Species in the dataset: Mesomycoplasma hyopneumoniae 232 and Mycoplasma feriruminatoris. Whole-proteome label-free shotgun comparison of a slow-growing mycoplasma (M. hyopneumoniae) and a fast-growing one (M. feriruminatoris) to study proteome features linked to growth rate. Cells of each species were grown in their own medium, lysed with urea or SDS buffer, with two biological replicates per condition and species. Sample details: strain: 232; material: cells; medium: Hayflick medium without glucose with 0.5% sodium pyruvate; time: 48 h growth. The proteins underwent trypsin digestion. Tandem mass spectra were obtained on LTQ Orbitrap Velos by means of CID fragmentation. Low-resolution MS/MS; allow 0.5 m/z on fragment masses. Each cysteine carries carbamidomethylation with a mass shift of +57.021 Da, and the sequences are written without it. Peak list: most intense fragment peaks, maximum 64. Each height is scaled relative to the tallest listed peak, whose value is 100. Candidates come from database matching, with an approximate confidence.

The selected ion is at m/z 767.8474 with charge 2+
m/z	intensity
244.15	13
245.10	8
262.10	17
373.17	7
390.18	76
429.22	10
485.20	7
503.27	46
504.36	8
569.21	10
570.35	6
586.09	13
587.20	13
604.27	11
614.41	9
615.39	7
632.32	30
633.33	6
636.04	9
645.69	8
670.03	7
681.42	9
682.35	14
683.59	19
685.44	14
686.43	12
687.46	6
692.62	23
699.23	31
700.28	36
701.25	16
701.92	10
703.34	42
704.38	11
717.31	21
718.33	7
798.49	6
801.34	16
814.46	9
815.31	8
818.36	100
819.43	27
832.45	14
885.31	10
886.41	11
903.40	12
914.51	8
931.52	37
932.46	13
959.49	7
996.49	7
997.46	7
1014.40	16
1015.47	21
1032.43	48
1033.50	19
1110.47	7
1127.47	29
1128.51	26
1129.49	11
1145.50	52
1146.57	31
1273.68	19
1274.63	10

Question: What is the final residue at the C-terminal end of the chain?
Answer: Aspartate (D).

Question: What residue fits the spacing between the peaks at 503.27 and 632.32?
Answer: Gap 129.05: glutamate (E), residue mass 129.04.

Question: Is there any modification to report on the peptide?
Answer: No modification to report.

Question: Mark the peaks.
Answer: 262.10 (y2 +QD); 390.18 (y3 +K); 503.27 (y4 +I); 632.32 (y5 +E); 703.34 (y6 +A); 818.36 (y7 +D); 931.52 (y8 +I); 1146.57 (y10 +NT); 604.27 (b6); 717.31 (b7 +I); 832.45 (b8 +D); 903.40 (b9 +A); 1145.50 (b11 +EI); 1273.68 (b12 +K); 373.17 (y3-17); 614.41 (y5-18); 685.44 (y6-18); 801.34 (y7-17); 485.20 (b5-18); 699.23 (b7-18); 700.28 (b7-17); 885.31 (b9-18); 886.41 (b9-17); 1014.40 (b10-18); 1127.47 (b11-18); 1015.47 (y9-17 or b10-17); 1032.43 (y9 or b10); 504.36 (y4 iso1); 633.33 (y5 iso1); 701.25 (b7-17 iso1); 704.38 (y6 iso1); 718.33 (b7 iso1); 819.43 (y7 iso1); 932.46 (y8 iso1); 1274.63 (b12 iso1)

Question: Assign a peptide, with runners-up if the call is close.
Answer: ADDSNTIDAEIKQD (99%)

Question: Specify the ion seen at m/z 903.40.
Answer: mz=903.40; ion=b9; description=the first 9 residues (ADDSNTIDA), charge 1+

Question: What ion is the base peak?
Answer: That's y7 at m/z 818.36, in other words the last 7 residues (DAEIKQD), charge 1+.

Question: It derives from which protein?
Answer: Chaperone protein DnaK (dnaK, Q49539, Mesomycoplasma hyopneumoniae), residues 587 to 600.